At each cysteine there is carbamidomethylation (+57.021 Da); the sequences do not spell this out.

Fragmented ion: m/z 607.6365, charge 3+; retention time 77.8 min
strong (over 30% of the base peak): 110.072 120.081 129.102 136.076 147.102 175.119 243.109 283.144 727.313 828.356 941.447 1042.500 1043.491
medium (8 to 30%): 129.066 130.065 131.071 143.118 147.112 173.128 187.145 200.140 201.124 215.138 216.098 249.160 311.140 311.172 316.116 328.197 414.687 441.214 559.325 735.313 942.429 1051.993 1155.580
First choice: AGNIFYLTLTGNDEHR (confidence 0.99)
PTMs: none; Calculated monoisotopic mass: 1819.8853 Da; Precursor mass error: +1.3 ppm; Explained intensity: 67%; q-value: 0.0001; Protein's organism: Solanum lycopersicum; Neutral mass: 1819.888 Da; Residues whose order the peaks leave open: A1-G2, I4-Y6, G11-D13, E14-H15
Assignments:
175.119 → y1 +R
441.214 → y3 +EH
727.313 → y6 +GND
828.356 → y7 +T
414.687 → y7^2+
941.447 → y8 +L
1042.500 → y9 +T
1155.580 → y10 +L
129.066 → b2 +AG
243.109 → b3 +N
187.145 → int. LT-CO
215.138 → int. LT
283.144 → int. FY-CO
311.140 → int. FY
110.072 → imm H
120.081 → imm F
136.076 → imm Y

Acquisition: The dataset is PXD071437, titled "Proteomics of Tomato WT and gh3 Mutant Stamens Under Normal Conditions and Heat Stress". Species of origin: Solanum lycopersicum. Recorded for this sample: strain: Micro-Tom; material: stamens from 10 mm floral buds. Digestion: trypsin. Measurements were performed with Q Exactive as the instrument.